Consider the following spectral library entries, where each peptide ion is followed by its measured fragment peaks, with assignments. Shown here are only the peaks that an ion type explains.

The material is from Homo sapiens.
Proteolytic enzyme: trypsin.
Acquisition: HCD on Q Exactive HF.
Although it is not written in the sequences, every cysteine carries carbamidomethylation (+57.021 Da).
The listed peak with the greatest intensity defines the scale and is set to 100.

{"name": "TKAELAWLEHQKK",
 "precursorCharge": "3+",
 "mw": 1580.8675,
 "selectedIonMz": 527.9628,
 "productMz": [129.103, 130.086, 147.113, 159.091, 230.149, 314.170, 385.208, 540.327, 576.831, 669.366, 676.870, 782.455, 968.534],
 "intensity": [100, 7, 9, 11, 7, 9, 6, 6, 8, 7, 24, 9, 9],
 "assignment": ["y1-H2O", "y1-NH3", "y1", "W immonium", "b2", "int AEL", "int AELA", "y4", "y9(2+)", "y5", "y11(2+)", "y6", "y7"]}
Confidence: 99%

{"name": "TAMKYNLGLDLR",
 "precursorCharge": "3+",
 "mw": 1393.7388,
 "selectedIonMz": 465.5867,
 "productMz": [145.097, 173.093, 175.120, 288.204, 403.233, 573.336, 611.842, 800.454, 963.525],
 "intensity": [74, 17, 15, 100, 34, 60, 15, 19, 28],
 "assignment": ["a2", "b2", "y1", "y2", "y3", "y5", "y10(2+)", "y7", "y8"]}
Confidence: 99%